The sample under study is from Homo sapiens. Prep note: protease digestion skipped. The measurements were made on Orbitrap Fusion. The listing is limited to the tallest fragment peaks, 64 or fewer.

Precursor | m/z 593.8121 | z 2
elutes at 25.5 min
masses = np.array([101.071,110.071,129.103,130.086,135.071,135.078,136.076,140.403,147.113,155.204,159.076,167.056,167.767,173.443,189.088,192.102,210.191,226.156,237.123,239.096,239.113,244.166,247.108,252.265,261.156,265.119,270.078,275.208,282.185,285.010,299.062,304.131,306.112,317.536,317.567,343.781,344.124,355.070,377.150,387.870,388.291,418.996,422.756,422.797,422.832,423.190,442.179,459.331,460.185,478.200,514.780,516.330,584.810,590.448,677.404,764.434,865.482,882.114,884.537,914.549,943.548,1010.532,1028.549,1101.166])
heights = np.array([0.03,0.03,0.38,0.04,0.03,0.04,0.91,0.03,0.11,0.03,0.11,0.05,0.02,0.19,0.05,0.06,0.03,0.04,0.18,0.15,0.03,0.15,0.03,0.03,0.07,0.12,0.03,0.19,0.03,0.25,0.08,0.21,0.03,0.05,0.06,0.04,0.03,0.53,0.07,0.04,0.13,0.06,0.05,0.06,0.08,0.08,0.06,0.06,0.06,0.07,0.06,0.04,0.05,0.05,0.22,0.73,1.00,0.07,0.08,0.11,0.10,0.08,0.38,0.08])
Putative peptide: GTYTSSMALKK [0.99]
PTMs: none; Molecular formula: C51H87N13O17S; Matched intensity: 63%; Backbone bonds with an ion: 8 of 10; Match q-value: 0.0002; Precursor neutral mass: 1185.610 Da
Interpreted peaks: {"y8": 865.482, "imm(Y)": 136.076, "y7": 764.434, "y9": 1028.549, "y1-H2O": 129.103, "y6": 677.404, "b3-H2O": 304.131, "y2": 275.208, "int TY-CO": 237.123, "y3": 388.291, "int TY": 265.119, "y1": 147.113, "b2": 159.076, "y9-H2O": 1010.532, "b4": 423.190, "int SSMA": 377.150, "y9++": 514.780, "y4": 459.331, "int TS": 189.088, "parent-H2O++": 584.810, "y1-NH3": 130.086, "int SSM": 306.112, "int TY-H2O": 247.108}